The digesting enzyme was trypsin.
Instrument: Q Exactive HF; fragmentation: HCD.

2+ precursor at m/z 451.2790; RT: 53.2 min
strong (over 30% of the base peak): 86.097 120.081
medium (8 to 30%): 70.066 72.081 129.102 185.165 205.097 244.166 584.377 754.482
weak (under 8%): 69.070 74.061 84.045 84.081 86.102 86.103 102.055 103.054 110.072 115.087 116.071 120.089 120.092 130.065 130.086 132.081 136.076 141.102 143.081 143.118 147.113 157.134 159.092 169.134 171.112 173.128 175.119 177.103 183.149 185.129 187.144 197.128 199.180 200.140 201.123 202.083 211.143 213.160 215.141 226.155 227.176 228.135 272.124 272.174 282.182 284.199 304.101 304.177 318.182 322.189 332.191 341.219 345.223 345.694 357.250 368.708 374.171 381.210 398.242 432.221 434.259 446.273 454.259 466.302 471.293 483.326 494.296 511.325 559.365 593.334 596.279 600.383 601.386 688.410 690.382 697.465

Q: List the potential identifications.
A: FGIINLPK
Confidence: confident, 99%

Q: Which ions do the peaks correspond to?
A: 147.113 is y1, 244.166 is y2, 357.250 is y3, 471.293 is y4, 584.377 is y5, 697.465 is y6, 754.482 is y7, 205.097 is b2, 318.182 is b3, 129.102 is y1-H2O, 130.086 is y1-NH3, 226.155 is y2-H2O, 177.103 is a2, 143.118 is internal GI-CO, 171.112 is internal GI, 183.149 is internal LP-CO, 199.180 is internal II-CO, 200.140 is internal IN-CO, 211.143 is internal LP, 227.176 is internal II, 228.135 is internal IN, 284.199 is internal GII, 341.219 is internal IIN, 398.242 is internal GIIN, 70.066 is immonium P, 84.081 is immonium K-NH3, 86.097 is immonium L/I, 120.081 is immonium F

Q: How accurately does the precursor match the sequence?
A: A theoretical m/z of 451.2789 puts the error at +0.2 ppm.

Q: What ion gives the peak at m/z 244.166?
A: The ion y2 accounts for m/z 244.166: the last 2 residues (PK), charge 1+.